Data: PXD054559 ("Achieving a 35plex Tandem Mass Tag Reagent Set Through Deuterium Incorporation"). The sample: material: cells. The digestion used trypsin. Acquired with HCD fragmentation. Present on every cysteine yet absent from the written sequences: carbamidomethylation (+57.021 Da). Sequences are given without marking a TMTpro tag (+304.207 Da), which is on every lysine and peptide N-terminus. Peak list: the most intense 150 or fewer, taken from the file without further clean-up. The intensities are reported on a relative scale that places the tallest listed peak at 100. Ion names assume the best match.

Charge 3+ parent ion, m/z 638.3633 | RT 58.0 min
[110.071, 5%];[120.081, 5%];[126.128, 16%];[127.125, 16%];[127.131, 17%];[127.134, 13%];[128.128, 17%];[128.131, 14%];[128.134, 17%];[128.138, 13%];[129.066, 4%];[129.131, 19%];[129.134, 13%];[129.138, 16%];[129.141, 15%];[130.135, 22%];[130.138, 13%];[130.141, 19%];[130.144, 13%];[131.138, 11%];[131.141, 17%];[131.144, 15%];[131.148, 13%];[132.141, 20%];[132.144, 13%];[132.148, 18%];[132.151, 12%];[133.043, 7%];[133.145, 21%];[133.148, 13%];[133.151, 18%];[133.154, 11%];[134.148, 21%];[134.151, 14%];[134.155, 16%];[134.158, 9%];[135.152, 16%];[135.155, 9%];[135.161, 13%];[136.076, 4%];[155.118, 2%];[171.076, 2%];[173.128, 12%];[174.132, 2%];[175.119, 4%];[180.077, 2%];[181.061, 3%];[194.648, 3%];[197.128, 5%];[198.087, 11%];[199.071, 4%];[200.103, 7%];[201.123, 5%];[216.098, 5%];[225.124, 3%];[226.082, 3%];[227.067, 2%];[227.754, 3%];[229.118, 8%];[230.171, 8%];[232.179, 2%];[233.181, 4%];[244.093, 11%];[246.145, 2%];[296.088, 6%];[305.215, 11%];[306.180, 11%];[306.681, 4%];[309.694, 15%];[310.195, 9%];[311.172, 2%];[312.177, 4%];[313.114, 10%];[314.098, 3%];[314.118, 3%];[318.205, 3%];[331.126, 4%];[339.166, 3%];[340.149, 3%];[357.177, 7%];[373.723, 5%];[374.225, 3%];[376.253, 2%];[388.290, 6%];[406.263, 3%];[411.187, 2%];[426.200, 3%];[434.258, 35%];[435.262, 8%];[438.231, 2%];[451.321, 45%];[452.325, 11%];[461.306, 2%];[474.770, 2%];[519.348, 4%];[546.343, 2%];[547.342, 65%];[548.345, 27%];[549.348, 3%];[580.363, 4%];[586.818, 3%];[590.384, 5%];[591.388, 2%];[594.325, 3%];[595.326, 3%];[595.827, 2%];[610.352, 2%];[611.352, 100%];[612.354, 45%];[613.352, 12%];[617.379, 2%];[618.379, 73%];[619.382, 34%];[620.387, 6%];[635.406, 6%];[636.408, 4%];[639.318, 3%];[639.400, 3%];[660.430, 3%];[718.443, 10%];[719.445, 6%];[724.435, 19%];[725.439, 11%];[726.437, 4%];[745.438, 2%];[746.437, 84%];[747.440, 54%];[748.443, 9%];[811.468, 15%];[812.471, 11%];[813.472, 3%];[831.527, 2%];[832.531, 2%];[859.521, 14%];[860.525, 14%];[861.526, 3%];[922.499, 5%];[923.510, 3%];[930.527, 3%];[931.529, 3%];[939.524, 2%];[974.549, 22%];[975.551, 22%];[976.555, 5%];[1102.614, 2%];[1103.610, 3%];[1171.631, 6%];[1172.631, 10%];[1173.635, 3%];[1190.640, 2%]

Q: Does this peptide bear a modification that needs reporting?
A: None.

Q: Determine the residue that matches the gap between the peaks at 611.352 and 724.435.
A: Observed 113.083, residue mass 113.084, matched to leucine or isoleucine (L/I).

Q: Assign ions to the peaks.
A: [(611.352, "y2"), (746.437, "b4"), (618.379, "b3"), (547.342, "b2"), (747.440, "b4 isotope"), (612.354, "y2 isotope"), (451.321, "y1"), (434.258, "b1"), (619.382, "b3 isotope"), (548.345, "b2 isotope"), (974.549, "b6"), (130.135, "reporter ion"), (975.551, "b6 isotope"), (134.148, "reporter ion"), (133.145, "reporter ion"), (132.141, "reporter ion"), (129.131, "reporter ion"), (130.141, "reporter ion"), (724.435, "y3"), (132.148, "reporter ion"), (133.151, "reporter ion"), (127.131, "reporter ion"), (128.134, "reporter ion"), (131.141, "reporter ion"), (128.128, "reporter ion"), (129.138, "reporter ion"), (126.128, "reporter ion"), (134.155, "reporter ion"), (135.152, "reporter ion"), (127.125, "reporter ion"), (811.468, "y4"), (131.144, "reporter ion"), (129.141, "reporter ion"), (859.521, "b5"), (860.525, "b5 isotope"), (134.151, "reporter ion"), (128.131, "reporter ion"), (132.144, "reporter ion"), (130.144, "reporter ion"), (135.161, "reporter ion"), (133.148, "reporter ion"), (128.138, "reporter ion"), (131.148, "reporter ion"), (130.138, "reporter ion"), (127.134, "reporter ion"), (129.134, "reporter ion"), (132.151, "reporter ion"), (173.128, "int(SI-CO)"), (812.471, "y4 isotope"), (133.154, "reporter ion"), (452.325, "y1 isotope"), (131.138, "reporter ion"), (305.215, "intact tag"), (725.439, "y3 isotope"), (244.093, "int(DQ)"), (306.180, "y2++"), (198.087, "int(QS-H2O)"), (718.443, "a4"), (313.114, "int(DQS-H2O)"), (135.155, "reporter ion"), (748.443, "b4 2nd isotope"), (134.158, "reporter ion"), (229.118, "int(LD)"), (435.262, "b1 isotope"), (357.177, "int(QLD)"), (200.103, "int(AQ)"), (133.043, "imm. C(cam)"), (719.445, "a4 isotope"), (1171.631, "b8-H2O"), (620.387, "b3 2nd isotope"), (201.123, "int(SI)"), (976.555, "b6 2nd isotope"), (590.384, "a3"), (216.098, "int(QS)"), (922.499, "y5-NH3"), (519.348, "a2"), (331.126, "int(DQS)"), (726.437, "y3 2nd isotope"), (306.681, "y2++ isotope"), (861.526, "b5 2nd isotope"), (406.263, "a1"), (314.118, "int(DQS-H2O) isotope"), (549.348, "b2 2nd isotope"), (813.472, "y4 2nd isotope"), (923.510, "y5-NH3 isotope"), (594.325, "y2-NH3"), (831.527, "a5"), (591.388, "a3 isotope"), (1102.614, "b7"), (832.531, "a5 isotope"), (174.132, "int(SI-CO) isotope"), (939.524, "y5")]

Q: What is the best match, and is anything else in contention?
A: ELAQLDQSICK
ID confidence: 99%
Not ruled out: nothing close

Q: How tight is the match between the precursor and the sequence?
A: m/z calculated: 638.3601. Resulting error: +5.0 ppm.

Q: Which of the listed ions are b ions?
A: b1, b2, b3, b4, b5, b6 and b7.